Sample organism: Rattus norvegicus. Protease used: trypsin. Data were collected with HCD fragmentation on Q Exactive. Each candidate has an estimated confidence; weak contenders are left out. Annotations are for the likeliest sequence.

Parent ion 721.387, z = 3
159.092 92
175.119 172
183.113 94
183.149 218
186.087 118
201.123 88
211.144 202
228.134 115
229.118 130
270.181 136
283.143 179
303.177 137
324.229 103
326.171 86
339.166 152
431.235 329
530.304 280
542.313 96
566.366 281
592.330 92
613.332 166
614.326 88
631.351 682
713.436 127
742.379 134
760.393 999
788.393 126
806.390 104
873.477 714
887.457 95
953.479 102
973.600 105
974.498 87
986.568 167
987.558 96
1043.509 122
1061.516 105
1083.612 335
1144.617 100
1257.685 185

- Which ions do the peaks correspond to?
  m/z 175.119: y_1+
m/z 183.113: int(TV-H2O)
m/z 183.149: int(PL-CO)
m/z 201.123: int(TV)
m/z 211.144: int(PL)
m/z 228.134: int(VQ)
m/z 270.181: b_3+
m/z 303.177: y_2+
m/z 324.229: int(PLL)
m/z 431.235: y_3+
m/z 530.304: y_4+
m/z 542.313: y_9++
m/z 614.326: y_5-NH3+
m/z 631.351: y_5+
m/z 742.379: y_6-H2O+
m/z 760.393: y_6+
m/z 788.393: b_8-H2O+
m/z 873.477: y_7+
m/z 887.457: b_9-H2O+
m/z 974.498: b_10-H2O+
m/z 986.568: y_8+
m/z 1061.516: b_11-H2O+
m/z 1083.612: y_9+
m/z 1257.685: y_11+

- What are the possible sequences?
  VGIFSSQSVSSPLLETVQQR - very high

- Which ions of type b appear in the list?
  b3.